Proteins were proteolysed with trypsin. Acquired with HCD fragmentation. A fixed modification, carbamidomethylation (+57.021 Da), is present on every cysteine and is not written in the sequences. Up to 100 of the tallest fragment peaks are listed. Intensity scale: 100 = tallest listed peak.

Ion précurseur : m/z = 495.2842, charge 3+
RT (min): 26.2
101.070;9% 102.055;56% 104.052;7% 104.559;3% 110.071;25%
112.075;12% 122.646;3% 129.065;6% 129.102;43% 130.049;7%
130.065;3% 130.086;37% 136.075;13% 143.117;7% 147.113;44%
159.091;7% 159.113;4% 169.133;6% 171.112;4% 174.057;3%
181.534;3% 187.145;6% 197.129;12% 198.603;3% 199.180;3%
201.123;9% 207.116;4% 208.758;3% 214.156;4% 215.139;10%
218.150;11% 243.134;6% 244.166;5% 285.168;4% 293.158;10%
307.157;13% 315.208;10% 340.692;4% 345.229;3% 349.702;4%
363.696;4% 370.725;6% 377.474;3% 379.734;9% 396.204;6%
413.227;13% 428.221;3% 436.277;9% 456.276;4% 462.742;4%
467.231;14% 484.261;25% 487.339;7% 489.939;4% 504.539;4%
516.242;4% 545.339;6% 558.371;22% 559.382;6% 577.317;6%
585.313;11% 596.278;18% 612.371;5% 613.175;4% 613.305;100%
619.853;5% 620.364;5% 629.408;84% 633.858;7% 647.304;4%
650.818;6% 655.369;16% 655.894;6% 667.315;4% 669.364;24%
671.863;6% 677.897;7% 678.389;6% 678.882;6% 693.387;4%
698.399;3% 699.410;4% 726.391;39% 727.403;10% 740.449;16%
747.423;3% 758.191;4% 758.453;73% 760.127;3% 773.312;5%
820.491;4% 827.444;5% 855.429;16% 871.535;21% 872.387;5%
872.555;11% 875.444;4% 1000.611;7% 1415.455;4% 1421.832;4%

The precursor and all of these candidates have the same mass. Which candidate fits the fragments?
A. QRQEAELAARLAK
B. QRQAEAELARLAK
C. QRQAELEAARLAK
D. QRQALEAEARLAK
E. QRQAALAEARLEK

C
The counts of b and y ions that match are 19 for A, 16 for B, 24 for C, 16 for D and 8 for E.

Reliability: confident
Marked peaks: a1 (101.070), imm E (102.055), y1-H2O (129.102), y1-NH3 (130.086), y1 (147.113), b3-NH3^2 (198.603), y2-NH3 (201.123), b3^2 (207.116), internal EL-CO (215.139), y2 (218.150), internal EL (243.134), b2 (285.168), b5^2 (307.157), y6^2 (315.208), b6^2 (363.696), y7-H2O^2 (370.725), y7^2 (379.734), b3-NH3 (396.204), b3 (413.227), b7^2 (428.221), y8^2 (436.277), b4-NH3 (467.231), b4 (484.261), y4 (487.339), y5 (558.371), b10^2 (577.317), a5 (585.313), b5-NH3 (596.278), y6-NH3 (612.371), b5 (613.305), y6 (629.408), b11^2 (633.858), b12^2 (669.364), y12^2 (678.389), b6 (726.391), y7-H2O (740.449), y7 (758.453), b7 (855.429), y8 (871.535)